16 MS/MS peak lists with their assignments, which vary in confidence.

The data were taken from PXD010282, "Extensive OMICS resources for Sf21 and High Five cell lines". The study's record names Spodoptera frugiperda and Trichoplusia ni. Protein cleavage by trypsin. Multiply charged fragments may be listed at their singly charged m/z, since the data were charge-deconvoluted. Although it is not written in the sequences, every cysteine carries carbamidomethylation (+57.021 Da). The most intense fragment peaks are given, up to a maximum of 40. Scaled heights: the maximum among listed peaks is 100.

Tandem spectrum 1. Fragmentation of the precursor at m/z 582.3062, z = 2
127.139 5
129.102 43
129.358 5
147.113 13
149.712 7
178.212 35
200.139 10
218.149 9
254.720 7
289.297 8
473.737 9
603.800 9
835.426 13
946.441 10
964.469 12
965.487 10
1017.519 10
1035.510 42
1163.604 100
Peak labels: y1 at 147.113, y2 at 218.149, y7 at 835.426, y8 at 964.469, y9 at 1035.510, b2 at 200.139, b8²⁺ at 473.737, y1-H2O at 129.102, prec at 1163.604
Peptide: KAEFNLNEAK
Confidence: probable

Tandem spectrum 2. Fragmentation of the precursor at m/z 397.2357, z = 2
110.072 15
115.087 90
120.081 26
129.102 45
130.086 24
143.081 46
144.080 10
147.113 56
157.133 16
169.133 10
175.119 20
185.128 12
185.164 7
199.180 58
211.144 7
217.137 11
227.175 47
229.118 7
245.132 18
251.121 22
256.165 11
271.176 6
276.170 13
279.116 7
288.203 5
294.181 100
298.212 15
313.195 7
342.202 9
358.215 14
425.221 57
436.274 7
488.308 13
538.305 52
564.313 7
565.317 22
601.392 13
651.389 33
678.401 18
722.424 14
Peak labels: y1 at 147.113, y2 at 294.181, y3 at 425.221, y4 at 538.305, y5 at 651.389, y6 at 722.424, b2 at 143.081, b3 at 256.165, y1-H2O at 129.102, y1-NH3 at 130.086, y2-H2O at 276.170, a2 at 115.087, int AL-CO at 157.133, int AL at 185.128, int LL-CO at 199.180, int LM-CO at 217.137, int LL at 227.175, int LM at 245.132, int MF-CO at 251.121, int MF at 279.116, int ALL at 298.212, int LLM at 358.215, immonium F at 120.081
Peptide: AALLMFK
Confidence: probable

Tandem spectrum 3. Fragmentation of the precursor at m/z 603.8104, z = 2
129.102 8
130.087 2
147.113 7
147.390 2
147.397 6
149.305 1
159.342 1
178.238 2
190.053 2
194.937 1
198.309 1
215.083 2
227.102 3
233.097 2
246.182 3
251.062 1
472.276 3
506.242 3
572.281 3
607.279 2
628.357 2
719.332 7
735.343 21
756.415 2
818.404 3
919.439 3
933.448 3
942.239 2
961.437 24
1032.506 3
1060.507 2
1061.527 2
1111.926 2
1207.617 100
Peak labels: y1 at 147.113, y2 at 246.182, y4 at 472.276, b5 at 607.279, b6 at 735.343, b8 at 961.437, b9 at 1060.507, y1-H2O at 129.102, y1-NH3 at 130.087, y9-H2O at 1032.506, a8 at 933.448
Peptide: RFSDTQPEVK
Confidence: probable

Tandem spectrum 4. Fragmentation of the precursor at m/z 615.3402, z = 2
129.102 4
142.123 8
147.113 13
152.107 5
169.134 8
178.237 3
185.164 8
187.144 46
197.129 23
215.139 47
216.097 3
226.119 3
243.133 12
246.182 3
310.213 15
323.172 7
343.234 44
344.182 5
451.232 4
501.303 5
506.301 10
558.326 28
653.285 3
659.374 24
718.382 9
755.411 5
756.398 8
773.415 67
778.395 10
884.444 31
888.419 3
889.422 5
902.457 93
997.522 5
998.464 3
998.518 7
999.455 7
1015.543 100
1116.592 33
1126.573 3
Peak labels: y1 at 147.113, y2 at 246.182, y3 at 343.234, y5 at 501.303, y6 at 558.326, y7 at 659.374, y8 at 773.415, y9 at 902.457, y10 at 1015.543, y11 at 1116.592, b2 at 215.139, y1-H2O at 129.102, y8-H2O at 755.411, y9-H2O at 884.444, y10-NH3 at 998.518, b2-H2O at 197.129, b3-H2O at 310.213, a2 at 187.144, int NT at 216.097, int LE at 243.133, int TLE at 344.182
Peptide: LTLENTGGTPVK
Confidence: likely
Alternatives: ITLENTGASPVK [unlikely]
More than one peptide fits the precursor and some of the fragments.

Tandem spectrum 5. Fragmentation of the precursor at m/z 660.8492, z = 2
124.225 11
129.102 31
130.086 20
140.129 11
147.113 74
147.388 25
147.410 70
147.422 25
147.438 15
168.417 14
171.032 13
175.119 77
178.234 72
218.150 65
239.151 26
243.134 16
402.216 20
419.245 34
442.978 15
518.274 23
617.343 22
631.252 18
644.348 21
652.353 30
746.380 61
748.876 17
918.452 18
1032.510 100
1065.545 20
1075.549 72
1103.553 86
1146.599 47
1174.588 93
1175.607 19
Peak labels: y1 at 147.113, y2 at 218.150, y8²⁺ at 402.216, y9 at 918.452, b4 at 518.274, b5 at 617.343, b6 at 746.380, b9 at 1032.510, b10 at 1103.553, b11 at 1174.588, y1-H2O at 129.102, y1-NH3 at 130.086, b2-NH3 at 239.151, a10 at 1075.549
Peptide: VRFDVETQGAAK
Confidence: confident

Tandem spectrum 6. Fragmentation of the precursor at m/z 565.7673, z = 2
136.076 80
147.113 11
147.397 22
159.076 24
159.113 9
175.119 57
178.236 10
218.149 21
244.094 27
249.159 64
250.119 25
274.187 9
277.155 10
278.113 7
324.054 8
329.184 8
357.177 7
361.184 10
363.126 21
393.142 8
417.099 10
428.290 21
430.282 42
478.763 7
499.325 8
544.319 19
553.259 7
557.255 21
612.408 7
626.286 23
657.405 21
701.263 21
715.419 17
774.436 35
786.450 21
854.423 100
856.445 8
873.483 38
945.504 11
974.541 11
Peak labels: no ion series assigned
Peptide: no reliable match

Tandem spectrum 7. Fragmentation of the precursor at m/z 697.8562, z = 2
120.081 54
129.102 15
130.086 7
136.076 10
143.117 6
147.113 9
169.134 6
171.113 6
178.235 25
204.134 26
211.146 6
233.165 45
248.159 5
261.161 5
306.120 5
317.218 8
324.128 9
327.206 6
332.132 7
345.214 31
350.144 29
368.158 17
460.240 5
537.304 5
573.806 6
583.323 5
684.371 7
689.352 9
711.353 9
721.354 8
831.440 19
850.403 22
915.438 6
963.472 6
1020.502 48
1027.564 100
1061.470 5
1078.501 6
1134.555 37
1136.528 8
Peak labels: no ion series assigned
Peptide: not identified

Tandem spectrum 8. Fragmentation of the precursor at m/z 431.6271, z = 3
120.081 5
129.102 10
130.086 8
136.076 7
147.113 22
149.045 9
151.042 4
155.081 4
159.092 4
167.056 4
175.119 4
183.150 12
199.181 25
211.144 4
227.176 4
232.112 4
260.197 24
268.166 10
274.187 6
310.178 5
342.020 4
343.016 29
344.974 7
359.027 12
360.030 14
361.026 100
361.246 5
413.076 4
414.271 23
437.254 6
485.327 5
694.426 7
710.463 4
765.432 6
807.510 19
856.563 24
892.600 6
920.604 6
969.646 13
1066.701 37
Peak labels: y1 at 147.113, y2 at 260.197, y7 at 856.563, y8 at 969.646, y8²⁺ at 485.327, y9 at 1066.701, b2 at 227.176, y1-H2O at 129.102, y1-NH3 at 130.086, a2 at 199.181, int PLLDRV at 694.426
Peptide: LIPLLDRVLIK
Confidence: probable

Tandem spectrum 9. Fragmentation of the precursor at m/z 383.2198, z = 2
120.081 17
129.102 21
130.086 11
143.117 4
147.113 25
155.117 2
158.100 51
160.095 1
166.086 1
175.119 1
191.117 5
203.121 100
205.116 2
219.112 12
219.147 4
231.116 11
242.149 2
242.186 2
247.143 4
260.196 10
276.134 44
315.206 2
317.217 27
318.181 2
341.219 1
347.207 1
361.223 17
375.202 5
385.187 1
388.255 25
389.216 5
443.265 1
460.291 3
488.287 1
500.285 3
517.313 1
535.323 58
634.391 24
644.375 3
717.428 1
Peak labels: y1 at 147.113, y2 at 260.196, y3 at 317.217, y4 at 388.255, y5 at 535.323, y6 at 634.391, b2 at 231.116, y1-H2O at 129.102, y1-NH3 at 130.086, y2-H2O at 242.186, a2 at 203.121, int FA-CO at 191.117, int FA at 219.112, int VF-CO at 219.147, int AGL at 242.149, int VF at 247.143, int FAG at 276.134, int VFA at 318.181, int VFAG at 375.202, int FAGL at 389.216, immonium F at 120.081
Peptide: MVFAGLK
Confidence: probable

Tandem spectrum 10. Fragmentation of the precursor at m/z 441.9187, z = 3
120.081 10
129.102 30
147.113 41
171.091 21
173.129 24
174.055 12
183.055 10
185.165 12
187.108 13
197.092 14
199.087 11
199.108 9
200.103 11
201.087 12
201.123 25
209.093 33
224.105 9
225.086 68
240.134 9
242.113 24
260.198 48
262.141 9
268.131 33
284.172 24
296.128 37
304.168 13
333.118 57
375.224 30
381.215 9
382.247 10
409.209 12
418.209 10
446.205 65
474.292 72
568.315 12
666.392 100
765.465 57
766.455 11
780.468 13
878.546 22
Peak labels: no ion series assigned
Peptide: unknown

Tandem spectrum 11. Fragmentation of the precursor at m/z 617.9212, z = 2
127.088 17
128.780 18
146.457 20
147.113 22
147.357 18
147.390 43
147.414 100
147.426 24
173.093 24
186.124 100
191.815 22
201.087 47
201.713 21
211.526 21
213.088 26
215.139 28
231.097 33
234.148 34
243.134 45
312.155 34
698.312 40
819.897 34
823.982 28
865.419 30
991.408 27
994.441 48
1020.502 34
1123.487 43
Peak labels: no ion series assigned
Peptide: unassigned

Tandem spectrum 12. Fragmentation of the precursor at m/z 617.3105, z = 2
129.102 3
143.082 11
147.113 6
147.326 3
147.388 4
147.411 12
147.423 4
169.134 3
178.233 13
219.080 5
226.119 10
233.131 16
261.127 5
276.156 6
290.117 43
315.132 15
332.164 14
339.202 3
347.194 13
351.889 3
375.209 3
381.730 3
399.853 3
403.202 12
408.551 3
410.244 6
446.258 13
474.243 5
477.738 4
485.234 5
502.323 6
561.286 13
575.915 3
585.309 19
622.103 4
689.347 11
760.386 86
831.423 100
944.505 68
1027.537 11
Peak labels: no ion series assigned
Peptide: unidentified

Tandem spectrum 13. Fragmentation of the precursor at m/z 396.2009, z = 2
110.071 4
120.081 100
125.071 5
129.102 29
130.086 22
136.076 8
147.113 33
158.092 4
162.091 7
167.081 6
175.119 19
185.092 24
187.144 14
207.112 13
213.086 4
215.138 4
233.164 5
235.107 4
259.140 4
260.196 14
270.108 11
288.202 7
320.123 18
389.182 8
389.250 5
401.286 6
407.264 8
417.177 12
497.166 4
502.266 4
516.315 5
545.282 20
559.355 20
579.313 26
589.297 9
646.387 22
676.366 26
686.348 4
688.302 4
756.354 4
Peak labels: y1 at 147.113, y2 at 260.196, y3 at 407.264, y5 at 579.313, y6 at 676.366, b2 at 213.086, b3 at 270.108, y1-H2O at 129.102, y1-NH3 at 130.086, a2 at 185.092, int GDF at 320.123, int PGDF at 417.177, immonium F at 120.081
Peptide: DPGDFIK
Confidence: probable

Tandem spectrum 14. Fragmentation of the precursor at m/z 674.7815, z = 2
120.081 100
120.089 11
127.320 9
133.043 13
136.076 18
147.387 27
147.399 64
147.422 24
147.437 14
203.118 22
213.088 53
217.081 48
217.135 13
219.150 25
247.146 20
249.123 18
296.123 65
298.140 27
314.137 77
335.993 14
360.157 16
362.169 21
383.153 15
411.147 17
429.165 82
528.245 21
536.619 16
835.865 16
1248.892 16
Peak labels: no ion series assigned
Peptide: no peptide assigned

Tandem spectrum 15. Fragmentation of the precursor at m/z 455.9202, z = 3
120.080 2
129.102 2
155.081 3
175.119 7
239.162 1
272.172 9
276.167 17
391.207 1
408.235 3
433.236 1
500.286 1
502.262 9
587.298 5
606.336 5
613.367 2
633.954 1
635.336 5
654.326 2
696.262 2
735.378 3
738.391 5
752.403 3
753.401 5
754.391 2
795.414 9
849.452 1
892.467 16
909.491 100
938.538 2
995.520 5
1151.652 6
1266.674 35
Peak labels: no ion series assigned
Peptide: unidentified

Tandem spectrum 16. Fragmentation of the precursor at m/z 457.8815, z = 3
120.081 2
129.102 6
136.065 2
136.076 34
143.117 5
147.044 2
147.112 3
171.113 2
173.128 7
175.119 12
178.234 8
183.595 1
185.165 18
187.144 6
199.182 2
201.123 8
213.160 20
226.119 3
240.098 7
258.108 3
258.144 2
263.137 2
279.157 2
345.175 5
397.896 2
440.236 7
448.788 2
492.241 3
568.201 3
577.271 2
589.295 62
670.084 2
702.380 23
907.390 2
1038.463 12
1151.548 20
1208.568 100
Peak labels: no ion series assigned
Peptide: unassigned